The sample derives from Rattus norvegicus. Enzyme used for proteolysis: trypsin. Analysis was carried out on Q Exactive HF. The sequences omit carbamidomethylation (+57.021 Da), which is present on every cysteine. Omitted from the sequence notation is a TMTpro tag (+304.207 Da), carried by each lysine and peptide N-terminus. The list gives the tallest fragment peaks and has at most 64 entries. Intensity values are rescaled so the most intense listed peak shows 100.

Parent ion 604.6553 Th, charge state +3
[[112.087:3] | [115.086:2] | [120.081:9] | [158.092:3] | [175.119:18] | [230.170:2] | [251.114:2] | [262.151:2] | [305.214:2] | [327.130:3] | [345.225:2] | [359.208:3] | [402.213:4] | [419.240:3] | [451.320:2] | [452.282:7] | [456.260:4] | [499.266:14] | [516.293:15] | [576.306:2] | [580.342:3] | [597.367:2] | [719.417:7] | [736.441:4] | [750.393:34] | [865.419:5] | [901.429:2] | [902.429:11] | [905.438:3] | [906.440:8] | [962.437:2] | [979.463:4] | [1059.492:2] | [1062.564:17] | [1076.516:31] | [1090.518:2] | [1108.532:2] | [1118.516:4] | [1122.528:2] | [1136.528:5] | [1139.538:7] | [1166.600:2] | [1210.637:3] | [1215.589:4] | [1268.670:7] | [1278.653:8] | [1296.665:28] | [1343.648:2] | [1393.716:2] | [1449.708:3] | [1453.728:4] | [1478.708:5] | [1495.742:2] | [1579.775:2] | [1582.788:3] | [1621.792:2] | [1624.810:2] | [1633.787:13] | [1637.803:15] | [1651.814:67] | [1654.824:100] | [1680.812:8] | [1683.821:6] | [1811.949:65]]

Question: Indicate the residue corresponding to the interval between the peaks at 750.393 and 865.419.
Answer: A difference of 115.026 is observed; it matches aspartate (D), residue mass 115.027.

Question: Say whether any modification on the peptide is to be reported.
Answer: Modifications to report: none.

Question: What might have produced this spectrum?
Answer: FQRPNDFSPPFR
Confidence: 0.99

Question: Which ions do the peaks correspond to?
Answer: 112.087 [R-NH3 immonium]; 120.081 [F immonium]; 158.092 [y1-NH3]; 175.119 [y1]; 305.214 [tag ion]; 327.130 [int(PND)]; 402.213 [y3-NH3]; 419.240 [y3]; 452.282 [b1]; 499.266 [y4-NH3]; 516.293 [y4]; 580.342 [b2]; 719.417 [b3-NH3]; 736.441 [b3]; 750.393 [y6]; 865.419 [y7]; 962.437 [y8-NH3]; 979.463 [y8]; 1059.492 [y9-NH3]; 1062.564 [b6]; 1076.516 [y9]; 1215.589 [y10-NH3]; 1268.670 [a8]; 1278.653 [b8-H2O]; 1296.665 [b8]; 1343.648 [y11-NH3]; 1393.716 [b9]; 1811.949 [p]

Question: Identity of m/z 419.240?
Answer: At m/z 419.240: y3, corresponding to the last 3 residues (PFR), charge 1+.

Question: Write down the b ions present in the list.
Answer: b1, b2, b3, b6, b8 and b9.

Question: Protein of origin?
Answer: Glutamate receptor ionotropic, NMDA 2B (Grin2b, Q00960), residues 671 to 682.

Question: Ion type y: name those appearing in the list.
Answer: y1, y3, y4, y6, y7, y8 and y9.